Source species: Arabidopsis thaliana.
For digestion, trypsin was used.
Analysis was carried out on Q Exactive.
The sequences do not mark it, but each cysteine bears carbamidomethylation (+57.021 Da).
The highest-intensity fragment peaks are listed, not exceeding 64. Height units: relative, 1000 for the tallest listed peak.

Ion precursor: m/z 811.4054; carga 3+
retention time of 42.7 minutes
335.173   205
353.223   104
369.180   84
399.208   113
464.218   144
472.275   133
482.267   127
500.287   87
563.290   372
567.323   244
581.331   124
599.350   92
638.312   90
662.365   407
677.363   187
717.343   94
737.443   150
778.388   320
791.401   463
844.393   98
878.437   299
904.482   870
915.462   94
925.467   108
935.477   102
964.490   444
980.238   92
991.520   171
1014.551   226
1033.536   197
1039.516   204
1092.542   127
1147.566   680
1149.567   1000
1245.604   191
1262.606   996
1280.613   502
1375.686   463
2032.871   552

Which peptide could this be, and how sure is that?
EGVITVADGNTLDNELEVVEGMK (99%)

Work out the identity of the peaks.
m/z 335.173: y3
m/z 464.218: y4
m/z 563.290: y5
m/z 662.365: y6
m/z 791.401: y7
m/z 904.482: y8
m/z 1033.536: y9
m/z 1147.566: y10
m/z 1262.606: y11
m/z 1375.686: y12
m/z 599.350: b6
m/z 482.267: b5-H2O
m/z 581.331: b6-H2O
m/z 1039.516: b11-H2O

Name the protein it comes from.
Chaperonin CPN60-like 2, mitochondrial (At3g13860, Q93ZM7), residues 202 to 224; number of other genes with the same peptide: 3.

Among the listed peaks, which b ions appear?
b6.